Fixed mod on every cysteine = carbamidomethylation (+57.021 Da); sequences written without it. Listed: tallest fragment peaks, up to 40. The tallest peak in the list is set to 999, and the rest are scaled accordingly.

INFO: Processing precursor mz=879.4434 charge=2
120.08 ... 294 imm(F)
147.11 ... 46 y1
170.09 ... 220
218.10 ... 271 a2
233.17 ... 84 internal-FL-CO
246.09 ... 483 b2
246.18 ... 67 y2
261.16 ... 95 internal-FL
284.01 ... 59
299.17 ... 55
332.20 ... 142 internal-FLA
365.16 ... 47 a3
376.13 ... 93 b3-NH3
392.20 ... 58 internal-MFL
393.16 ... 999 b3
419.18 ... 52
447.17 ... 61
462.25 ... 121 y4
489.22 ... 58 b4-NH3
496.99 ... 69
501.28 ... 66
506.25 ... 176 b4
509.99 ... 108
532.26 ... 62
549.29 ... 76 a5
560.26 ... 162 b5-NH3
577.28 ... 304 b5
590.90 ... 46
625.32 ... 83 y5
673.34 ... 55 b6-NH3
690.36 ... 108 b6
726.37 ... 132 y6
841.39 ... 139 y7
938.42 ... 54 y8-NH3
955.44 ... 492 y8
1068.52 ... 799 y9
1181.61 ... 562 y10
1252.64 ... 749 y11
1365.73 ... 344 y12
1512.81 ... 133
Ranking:
1) NMFLAIINDTYSEVK, near certain
Modified residues: none; Formula: C79H124N18O25S; Theoretical neutral mass: 1756.8706 Da; Precursor mass error: +1.0 ppm; Intensity explained: 88%; Backbone bonds with an ion: 12 of 14

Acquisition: Organism of origin: Homo sapiens. Fragmentation method: HCD.